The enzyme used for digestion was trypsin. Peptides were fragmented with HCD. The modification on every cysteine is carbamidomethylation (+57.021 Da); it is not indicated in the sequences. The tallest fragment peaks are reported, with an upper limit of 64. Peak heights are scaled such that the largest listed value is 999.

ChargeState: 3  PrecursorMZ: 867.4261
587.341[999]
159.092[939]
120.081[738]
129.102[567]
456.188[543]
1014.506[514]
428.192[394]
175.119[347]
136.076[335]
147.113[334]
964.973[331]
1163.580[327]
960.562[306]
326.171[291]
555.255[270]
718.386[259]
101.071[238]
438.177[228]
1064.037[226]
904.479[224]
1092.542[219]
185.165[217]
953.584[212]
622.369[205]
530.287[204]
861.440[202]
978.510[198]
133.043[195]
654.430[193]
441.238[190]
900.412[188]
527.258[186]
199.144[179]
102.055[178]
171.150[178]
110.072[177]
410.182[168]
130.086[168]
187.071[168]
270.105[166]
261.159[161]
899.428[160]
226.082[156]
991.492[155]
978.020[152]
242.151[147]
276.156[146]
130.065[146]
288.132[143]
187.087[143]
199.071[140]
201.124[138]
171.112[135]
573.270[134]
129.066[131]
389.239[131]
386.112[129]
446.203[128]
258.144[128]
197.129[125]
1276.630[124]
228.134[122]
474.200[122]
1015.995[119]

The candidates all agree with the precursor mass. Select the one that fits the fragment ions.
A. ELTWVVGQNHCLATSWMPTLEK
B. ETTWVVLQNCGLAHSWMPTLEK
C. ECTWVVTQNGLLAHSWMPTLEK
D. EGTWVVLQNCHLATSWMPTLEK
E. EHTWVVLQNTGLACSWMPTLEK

Answer: D

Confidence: 99%
Assigned peaks: 587.34: y(5), 159.09: immonium W, 129.10: y(1)-H2O, 456.19: b(4)-H2O, 1014.51: y(17) 2+, 147.11: y(1), 964.97: y(16) 2+, 1163.58: y(10), 555.26: b(5)-H2O, 718.39: y(6), 101.07: immonium Q, 1064.04: y(18) 2+, 1092.54: y(9), 133.04: immonium C(cam), 441.24: PTLE internal, 199.14: VV internal, 102.06: a(1), 171.15: VV-CO internal, 110.07: immonium H, 130.09: y(1)-NH3, 187.07: b(2), 270.11: b(3)-H2O, 899.43: y(15)-H2O 2+, 991.49: y(8), 242.15: LQ internal, 276.16: y(2), 288.13: TW internal, 573.27: b(5), 389.24: y(3), 446.20: a(4), 258.14: y(2)-H2O, 474.20: b(4)